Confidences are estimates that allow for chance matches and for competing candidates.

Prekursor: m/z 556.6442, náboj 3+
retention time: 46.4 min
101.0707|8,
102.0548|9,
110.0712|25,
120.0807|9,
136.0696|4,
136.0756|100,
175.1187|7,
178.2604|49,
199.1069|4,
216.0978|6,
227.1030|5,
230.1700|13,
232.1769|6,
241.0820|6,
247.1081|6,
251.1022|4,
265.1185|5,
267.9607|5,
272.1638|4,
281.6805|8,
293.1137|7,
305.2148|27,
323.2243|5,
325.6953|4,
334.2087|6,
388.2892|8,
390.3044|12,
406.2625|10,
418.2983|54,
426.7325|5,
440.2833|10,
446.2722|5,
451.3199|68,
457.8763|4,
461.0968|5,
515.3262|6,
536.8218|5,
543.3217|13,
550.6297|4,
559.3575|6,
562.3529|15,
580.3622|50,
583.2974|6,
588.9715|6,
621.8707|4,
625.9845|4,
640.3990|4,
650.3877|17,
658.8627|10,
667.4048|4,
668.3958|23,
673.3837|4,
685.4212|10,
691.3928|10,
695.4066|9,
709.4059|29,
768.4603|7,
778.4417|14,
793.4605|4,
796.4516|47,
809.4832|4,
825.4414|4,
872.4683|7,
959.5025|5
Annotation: 101.07 (immonium Q), 102.05 (immonium E), 136.08 (immonium Y), 216.10 (int. SQ), 251.10 (int. YS), 265.12 (int. YE-CO), 281.68 (y2-H2O++), 293.11 (int. YE), 305.21 (whole tag), 390.30 (a1+), 418.30 (b1+), 451.32 (y1+), 562.35 (y2-H2O+), 580.36 (y2+), 640.40 (a3+), 650.39 (b3-H2O+), 668.40 (b3+), 691.39 (y3-H2O+), 709.41 (y3+), 768.46 (a4+), 778.44 (b4-H2O+), 796.45 (b4+), 872.47 (y4+)
Top hit: [TMTpro]-LYSQYEEK[TMTpro], 0.99
Elemental formula: C64[13C]14H120N12[15N]4O23
Calculated monoisotopic mass: 1666.9063 Da
Error: +2.7 ppm
Intensity explained: 63%
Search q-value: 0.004
From protein: Myocardial zonula adherens protein (Myzap, Q3UIJ9)
Taxon: Mus musculus
Observed mass: 1666.911 Da
Residues whose order the peaks leave open: Y2-S3

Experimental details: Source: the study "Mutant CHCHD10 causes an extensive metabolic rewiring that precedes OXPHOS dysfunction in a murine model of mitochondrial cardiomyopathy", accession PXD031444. Sample from Mus musculus. The sample: material: heart. The peptides come from proteins digested with trypsin. Run on Orbitrap Fusion Lumos, fragmented with HCD.